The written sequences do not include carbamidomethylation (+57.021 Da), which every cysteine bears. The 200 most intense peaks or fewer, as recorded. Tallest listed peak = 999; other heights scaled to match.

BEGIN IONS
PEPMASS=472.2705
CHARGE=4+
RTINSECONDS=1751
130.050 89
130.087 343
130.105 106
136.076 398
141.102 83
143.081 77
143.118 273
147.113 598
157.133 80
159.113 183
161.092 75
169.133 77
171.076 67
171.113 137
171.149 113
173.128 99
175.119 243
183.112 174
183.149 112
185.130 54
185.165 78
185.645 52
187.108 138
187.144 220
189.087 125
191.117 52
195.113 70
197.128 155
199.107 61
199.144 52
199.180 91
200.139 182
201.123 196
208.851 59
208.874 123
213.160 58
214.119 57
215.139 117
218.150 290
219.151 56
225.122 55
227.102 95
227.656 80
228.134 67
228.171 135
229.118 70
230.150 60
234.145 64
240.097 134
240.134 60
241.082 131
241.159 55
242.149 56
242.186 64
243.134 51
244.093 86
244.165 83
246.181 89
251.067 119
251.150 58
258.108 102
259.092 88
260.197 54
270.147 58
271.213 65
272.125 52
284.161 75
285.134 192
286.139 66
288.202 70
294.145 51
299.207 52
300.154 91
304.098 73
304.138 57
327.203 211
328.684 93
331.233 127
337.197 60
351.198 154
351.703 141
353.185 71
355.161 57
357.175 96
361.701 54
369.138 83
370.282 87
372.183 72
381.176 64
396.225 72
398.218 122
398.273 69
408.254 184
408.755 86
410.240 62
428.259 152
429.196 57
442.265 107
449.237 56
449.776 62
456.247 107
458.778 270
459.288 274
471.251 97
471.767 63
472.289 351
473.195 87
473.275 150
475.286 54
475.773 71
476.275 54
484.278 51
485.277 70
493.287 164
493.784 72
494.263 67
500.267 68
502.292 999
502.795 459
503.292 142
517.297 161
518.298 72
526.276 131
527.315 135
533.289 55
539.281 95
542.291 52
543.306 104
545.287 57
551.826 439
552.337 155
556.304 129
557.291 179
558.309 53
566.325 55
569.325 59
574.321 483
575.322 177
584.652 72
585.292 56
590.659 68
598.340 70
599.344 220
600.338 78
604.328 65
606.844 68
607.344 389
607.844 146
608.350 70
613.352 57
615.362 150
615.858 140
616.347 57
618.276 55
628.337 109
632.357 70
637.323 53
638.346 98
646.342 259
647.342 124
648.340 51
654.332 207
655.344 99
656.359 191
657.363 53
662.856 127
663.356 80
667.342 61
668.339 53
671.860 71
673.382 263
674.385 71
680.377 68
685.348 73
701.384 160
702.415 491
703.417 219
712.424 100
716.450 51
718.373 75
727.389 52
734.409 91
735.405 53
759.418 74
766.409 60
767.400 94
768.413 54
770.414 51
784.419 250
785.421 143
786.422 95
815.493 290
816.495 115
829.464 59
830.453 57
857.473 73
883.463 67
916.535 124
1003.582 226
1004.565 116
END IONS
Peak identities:
* 147.11 = y1+
* 218.15 = y2+
* 331.23 = y3+
* 459.29 = y4+
* 230.15 = y4++
* 574.32 = y5+
* 702.42 = y6+
* 815.49 = y7+
* 408.25 = y7++
* 916.54 = y8+
* 458.78 = y8++
* 1003.58 = y9+
* 502.29 = y9++
* 551.83 = y10++
* 680.38 = y12++
* 228.17 = b2+
* 398.27 = b4+
* 527.32 = b5+
* 656.36 = b6+
* 328.68 = b6++
* 784.42 = b7+
* 130.09 = y1-NH3+
* 200.14 = y2-H2O+
* 201.12 = y2-NH3+
* 442.27 = y4-NH3+
* 556.30 = y5-H2O+
* 557.29 = y5-NH3+
* 449.78 = y8-H2O++
* 493.29 = y9-H2O++
* 543.31 = y10-NH3++
* 606.84 = y11-H2O++
* 607.34 = y11-NH3++
* 671.86 = y12-NH3++
* 638.35 = b6-H2O+
* 766.41 = b7-H2O+
* 767.40 = b7-NH3+
* 370.28 = a4+
* 143.12 = int. GL-CO
* 157.13 = int. LA-CO
* 159.11 = int. VS-CO
* 161.09 = int. ST-CO
* 171.08 = int. ST-H2O
* 171.11 = int. GL
* 185.13 = int. LA
* 187.11 = int. VS
* 187.14 = int. TL-CO
* 189.09 = int. ST
* 197.13 = int. TL-H2O
* 215.14 = int. TL
* 225.12 = int. LE-H2O
* 228.13 = int. QV
* 240.10 = int. EQ-H2O
* 241.08 = int. EE-H2O
* 242.15 = int. QL
* 242.19 = int. LK
* 243.13 = int. LE
* 244.09 = int. DQ
* 258.11 = int. EQ
* 259.09 = int. EE
* 299.21 = int. KGL
* 300.15 = int. GLE
* 357.18 = int. EQV
* 429.20 = int. GLEE
* 219.15 = y2+ M+1
* 408.76 = y7++ M+1
* 502.80 = y9++ M+1
* 503.29 = y9++ M+2
* 575.32 = y5+ M+1
* 607.84 = y11-NH3++ M+1
* 608.35 = y11-NH3++ M+2
* 657.36 = b6+ M+1
* 703.42 = y6+ M+1
* 785.42 = b7+ M+1
* 786.42 = b7+ M+2
* 816.50 = y7+ M+1
Sequences that fit:
#1 VKGLEEQVSTLKDQLAK [99%]
Formula: C82H144N22O28

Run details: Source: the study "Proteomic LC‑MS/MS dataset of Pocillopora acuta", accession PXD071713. In terms of species, the sample is from Pocillopora acuta. The study asks which coral proteins change at the onset of metamorphosis, from swimming planula to the metamorphosis-committed settler (stage 4). Pools of larvae from distinct brooding Pocillopora acuta parent colonies were sampled at both stages to consider maternal carry-over effects. Conditions of this sample: material: whole larvae (pool of 10); time: planula larva. Peptides were generated by digestion with trypsin. Precursors were fragmented using HCD; instrument: Q Exactive HF.